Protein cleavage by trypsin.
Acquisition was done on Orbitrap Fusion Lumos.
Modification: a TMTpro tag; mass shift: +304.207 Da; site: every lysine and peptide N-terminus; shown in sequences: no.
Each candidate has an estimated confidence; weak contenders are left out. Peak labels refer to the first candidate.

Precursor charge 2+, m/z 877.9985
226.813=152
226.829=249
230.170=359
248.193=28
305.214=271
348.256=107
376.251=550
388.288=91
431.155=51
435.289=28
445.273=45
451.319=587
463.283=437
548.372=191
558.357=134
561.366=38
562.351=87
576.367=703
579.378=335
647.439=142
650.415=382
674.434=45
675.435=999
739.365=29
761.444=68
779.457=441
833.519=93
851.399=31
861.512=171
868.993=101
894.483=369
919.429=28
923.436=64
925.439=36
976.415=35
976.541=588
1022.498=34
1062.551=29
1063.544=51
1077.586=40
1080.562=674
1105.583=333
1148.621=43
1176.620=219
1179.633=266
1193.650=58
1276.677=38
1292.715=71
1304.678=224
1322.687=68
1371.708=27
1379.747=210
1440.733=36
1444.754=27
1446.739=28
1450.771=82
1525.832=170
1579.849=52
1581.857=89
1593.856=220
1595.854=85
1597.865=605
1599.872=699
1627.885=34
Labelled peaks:
675.435: b4+
576.367: b3+
1080.562: y6+
976.541: b6+
451.319: y1+
376.251: b1+
779.457: y4+
463.283: b2+
650.415: y3+
894.483: y5+
579.378: y2+
1105.583: b7+
305.214: cleaved tag
1179.633: y7+
1304.678: b9+
1176.620: b8+
1379.747: y9+
548.372: a3+
861.512: b5+
647.439: a4+
558.357: b3-H2O+
348.256: a1+
868.993: parent-H2O++
833.519: a5+
562.351: y2-NH3+
1292.715: y8+
761.444: y4-H2O+
1063.544: y6-NH3+
431.155: int WDE
445.273: b2-H2O+
1148.621: a8+
1077.586: a7+
561.366: y2-H2O+
1276.677: a9+
1062.551: y6-H2O+
435.289: a2+
Top candidate: ASLVWDEAQK
ID confidence: confident
Lower-ranked matches: nothing close
PTMs: only the fixed ones; Theoretical neutral mass: 1753.9860 Da; Residues whose order the peaks leave open: none